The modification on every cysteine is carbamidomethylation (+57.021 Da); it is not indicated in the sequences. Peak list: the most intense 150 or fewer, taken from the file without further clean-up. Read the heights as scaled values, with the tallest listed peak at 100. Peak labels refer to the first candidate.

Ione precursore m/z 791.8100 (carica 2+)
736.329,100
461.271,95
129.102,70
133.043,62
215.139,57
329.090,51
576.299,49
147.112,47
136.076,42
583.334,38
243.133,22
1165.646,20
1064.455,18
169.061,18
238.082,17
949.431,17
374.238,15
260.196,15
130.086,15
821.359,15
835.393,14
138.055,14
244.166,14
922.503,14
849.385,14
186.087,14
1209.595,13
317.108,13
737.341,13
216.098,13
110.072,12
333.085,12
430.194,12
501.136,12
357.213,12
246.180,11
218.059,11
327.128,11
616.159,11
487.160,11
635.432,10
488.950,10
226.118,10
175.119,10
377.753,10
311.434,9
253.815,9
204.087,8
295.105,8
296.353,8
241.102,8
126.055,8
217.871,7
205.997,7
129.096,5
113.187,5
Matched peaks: y1 (147.112); y2 (260.196); y3 (374.238); y4 (461.271); y5 (576.299); y6 (736.329); y7 (835.393); y8 (949.431); y9 (1064.455); y1-18 (129.102); y1-17 (130.086); y3-17 (357.213); b2-18 (169.061); b3-18 (329.090); b5-18 (501.136); b6-18 (616.159); int(GC) (218.059); int(N[+0.9840]SN) (317.108); int(CGD) (333.085); int(N[+0.9840]SNL) (430.194); imm(C(cam)) (133.043)
Call: EGCGDDNVCN[+0.9840]SNLK (0.99)
PTMs: deamidation on N10; Elemental formula: C59H95N19O28S2; Residues whose order the peaks leave open: E1-D5

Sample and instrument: Sample from Homo sapiens. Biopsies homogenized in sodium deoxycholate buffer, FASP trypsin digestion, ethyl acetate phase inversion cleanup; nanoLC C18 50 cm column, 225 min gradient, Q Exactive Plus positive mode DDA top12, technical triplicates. Sample conditions: material: colon mucosa biopsy (sigmoid); clinical group: ulcerative colitis (non-inflamed tissue); method: nanoLC C18, Q Exactive Plus, positive DDA, label-free. Digestion protease: trypsin. Fragmentation was done with HCD.